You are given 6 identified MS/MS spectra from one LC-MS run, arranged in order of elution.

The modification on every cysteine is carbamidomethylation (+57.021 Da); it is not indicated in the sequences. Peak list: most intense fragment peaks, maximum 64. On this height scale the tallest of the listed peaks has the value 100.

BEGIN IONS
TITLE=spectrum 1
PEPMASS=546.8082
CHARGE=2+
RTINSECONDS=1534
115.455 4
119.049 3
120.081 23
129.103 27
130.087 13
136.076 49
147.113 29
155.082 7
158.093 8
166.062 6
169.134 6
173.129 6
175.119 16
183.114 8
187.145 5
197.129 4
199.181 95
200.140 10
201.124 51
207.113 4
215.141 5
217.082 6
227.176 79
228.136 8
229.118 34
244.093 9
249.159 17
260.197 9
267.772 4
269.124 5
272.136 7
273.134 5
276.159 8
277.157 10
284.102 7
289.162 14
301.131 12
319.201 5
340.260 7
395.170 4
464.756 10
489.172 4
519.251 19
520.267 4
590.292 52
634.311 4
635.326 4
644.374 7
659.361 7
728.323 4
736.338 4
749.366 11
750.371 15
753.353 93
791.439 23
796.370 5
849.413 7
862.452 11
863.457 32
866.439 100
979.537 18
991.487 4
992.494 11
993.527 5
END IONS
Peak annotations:
y1 +R 175.119
y2 +N 289.162
y4 +TE 519.251
y5 +A 590.292
y6 +Y 753.353
y7 +L 866.439
b2 +IL 227.176
b3 +L 340.260
y1-NH3 158.093
y2-NH3 272.136
y7-NH3 849.413
a2 199.181
internal EN 244.093
internal LY-CO 249.159
internal LY 277.157
imm Y 136.076
Match: ILLYATENR
ID confidence: secure

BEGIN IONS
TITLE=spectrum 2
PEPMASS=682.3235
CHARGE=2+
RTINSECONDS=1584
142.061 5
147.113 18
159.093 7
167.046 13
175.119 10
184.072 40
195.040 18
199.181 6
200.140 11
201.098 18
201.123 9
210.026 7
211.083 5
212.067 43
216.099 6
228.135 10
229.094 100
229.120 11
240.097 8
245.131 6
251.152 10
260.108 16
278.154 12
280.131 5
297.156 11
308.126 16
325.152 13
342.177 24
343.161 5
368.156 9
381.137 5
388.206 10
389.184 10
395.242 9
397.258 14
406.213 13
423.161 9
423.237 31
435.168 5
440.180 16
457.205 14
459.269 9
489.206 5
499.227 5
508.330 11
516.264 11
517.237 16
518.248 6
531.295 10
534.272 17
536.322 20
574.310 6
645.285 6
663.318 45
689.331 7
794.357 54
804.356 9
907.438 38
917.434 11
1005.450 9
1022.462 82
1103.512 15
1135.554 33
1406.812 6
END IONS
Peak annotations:
y1 +K 147.113
y2 +M 278.154
y3 +Q 406.213
y4 +Q 534.272
y5 +E 663.318
y6 +M 794.357
y7 +L 907.438
y8 +D 1022.462
y9 +L 1135.554
b2 +NN 229.094
b3 +L 342.177
b4 +D 457.205
y3-NH3 389.184
y4-H2O 516.264
b2-H2O 211.083
b2-NH3 212.067
b3-NH3 325.152
b4-NH3 440.180
a2 201.098
internal NL-CO 200.140
internal LD-CO 201.123
internal NL 228.135
internal LD 229.120
internal LM 245.131
internal QM 260.108
internal NLD 343.161
internal DLME 489.206
Match: NNLDLMEQQMK
ID confidence: secure

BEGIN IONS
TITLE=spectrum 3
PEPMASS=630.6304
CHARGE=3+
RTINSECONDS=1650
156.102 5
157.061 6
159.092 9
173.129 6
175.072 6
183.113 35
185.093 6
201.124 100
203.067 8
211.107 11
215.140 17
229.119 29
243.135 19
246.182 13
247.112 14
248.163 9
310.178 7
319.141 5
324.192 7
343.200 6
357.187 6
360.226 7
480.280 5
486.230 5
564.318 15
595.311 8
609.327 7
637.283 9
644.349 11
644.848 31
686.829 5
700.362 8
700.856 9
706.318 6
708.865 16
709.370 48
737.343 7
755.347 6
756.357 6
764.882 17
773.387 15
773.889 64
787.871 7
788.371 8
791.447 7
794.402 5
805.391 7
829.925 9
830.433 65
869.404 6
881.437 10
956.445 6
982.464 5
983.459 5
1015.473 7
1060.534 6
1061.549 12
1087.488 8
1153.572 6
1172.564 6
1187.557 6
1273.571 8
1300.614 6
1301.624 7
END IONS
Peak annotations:
y2 +TK 248.163
y8 956.445
y9 +M 1087.488
y10 +W 1273.571
y10++ 637.283
y11++ +V 686.829
y12++ +T 737.343
y13++ +T 787.871
b2 +SD 203.067
a2 175.072
imm W 159.092
y13++ isotope 788.371
Match: SDITTVWMNHNDEVTK
ID confidence: probable

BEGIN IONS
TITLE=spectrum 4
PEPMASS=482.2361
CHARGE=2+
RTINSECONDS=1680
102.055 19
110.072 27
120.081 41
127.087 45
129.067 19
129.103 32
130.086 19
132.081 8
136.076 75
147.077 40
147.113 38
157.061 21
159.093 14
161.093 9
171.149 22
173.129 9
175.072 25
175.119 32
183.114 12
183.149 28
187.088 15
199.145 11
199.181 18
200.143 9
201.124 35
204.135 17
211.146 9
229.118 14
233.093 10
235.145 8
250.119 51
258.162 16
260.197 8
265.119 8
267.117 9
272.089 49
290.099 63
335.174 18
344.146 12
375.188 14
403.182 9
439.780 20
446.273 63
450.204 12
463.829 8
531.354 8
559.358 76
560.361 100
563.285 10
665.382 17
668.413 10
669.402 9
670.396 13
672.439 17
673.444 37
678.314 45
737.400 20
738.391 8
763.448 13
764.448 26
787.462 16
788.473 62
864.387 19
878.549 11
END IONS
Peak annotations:
y1 +K 147.113
y2 +G 204.135
y3 +M 335.174
y4 +D 450.204
y5 +I 563.285
y6 +D 678.314
y7 +W 864.387
y1-H2O 129.103
y1-NH3 130.086
a2 258.162
imm W 159.093
Match: VWDIDMGK
ID confidence: probable

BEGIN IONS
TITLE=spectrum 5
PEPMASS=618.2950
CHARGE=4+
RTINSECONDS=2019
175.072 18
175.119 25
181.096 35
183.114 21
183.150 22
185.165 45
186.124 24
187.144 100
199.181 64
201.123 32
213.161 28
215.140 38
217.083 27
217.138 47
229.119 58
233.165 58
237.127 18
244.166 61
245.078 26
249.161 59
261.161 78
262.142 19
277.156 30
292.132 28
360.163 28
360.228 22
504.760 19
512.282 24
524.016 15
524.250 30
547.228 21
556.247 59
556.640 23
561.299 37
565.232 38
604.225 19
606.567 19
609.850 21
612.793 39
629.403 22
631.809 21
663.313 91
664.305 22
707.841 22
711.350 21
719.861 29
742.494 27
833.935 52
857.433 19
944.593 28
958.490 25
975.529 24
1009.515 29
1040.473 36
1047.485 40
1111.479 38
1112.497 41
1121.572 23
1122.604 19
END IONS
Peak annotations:
y2 +DK 262.142
y4 +HI 512.282
y9 1111.479
y9++ 556.247
y10++ +I 612.793
y11++ +T 663.313
y12++ +L 719.861
b2 +ID 229.119
b3 +M 360.163
y9-CH4SO++ 524.250
y12-NH3++ 711.350
y18-NH3++ 1047.485
y19-H2O++ 1112.497
a2 201.123
Match: IDMIDESEVLTIADEM(+15.99)HHIDK
ID confidence: probable

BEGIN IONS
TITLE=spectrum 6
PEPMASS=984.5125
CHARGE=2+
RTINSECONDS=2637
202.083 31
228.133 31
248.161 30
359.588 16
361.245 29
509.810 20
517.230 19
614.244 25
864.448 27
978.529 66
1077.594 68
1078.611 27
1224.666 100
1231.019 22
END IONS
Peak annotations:
y2 +TK 248.161
y3 +I 361.245
y8 978.529
y9 +V 1077.594
y10 +F 1224.666
b2 +IN 228.133
b5 +SDS 517.230
b6-NH3 614.244
internal NS 202.083
Match: INSDSNIFVNFENIITK
ID confidence: probable

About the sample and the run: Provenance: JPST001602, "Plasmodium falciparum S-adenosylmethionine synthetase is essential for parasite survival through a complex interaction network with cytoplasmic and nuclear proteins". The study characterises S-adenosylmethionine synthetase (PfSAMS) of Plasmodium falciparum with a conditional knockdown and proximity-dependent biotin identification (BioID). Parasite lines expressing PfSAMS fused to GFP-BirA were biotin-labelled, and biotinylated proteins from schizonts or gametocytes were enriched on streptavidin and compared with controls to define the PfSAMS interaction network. The sample: organism: Plasmodium falciparum; strain: NF54; extract: streptavidin pull-down of biotinylated proteins; method: nanoLC-MS/MS Orbitrap Exploris 480 DDA positive mode. Proteolysis was carried out with trypsin. The method of fragmentation was HCD.